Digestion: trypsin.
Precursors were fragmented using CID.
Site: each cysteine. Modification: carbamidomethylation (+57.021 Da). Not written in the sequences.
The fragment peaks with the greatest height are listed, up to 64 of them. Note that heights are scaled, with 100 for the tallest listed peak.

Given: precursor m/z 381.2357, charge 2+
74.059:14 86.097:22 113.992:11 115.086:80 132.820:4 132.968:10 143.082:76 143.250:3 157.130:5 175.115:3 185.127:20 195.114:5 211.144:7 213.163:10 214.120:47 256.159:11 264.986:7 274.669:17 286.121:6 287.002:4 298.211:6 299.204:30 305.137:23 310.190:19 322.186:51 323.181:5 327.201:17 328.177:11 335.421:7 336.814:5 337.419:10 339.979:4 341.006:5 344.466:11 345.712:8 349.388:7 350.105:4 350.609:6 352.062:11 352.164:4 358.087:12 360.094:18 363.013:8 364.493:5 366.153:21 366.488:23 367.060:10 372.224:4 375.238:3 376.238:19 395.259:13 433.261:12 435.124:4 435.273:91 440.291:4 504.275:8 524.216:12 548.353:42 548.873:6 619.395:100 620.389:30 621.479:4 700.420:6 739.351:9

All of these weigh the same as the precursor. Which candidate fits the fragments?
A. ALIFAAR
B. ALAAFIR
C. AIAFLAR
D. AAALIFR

Answer: D
Matches (b and y ions) = 3 for A, 4 for B, 2 for C and 9 for D.

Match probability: 95%
Matched peaks: 322.19 = y2; 435.27 = y3; 548.35 = y4; 619.40 = y5; 345.71 = y6++; 143.08 = b2; 214.12 = b3; 327.20 = b4; 440.29 = b5; 115.09 = a2; 185.13 = int. AL; 298.21 = int. ALI; 86.10 = imm(L/I)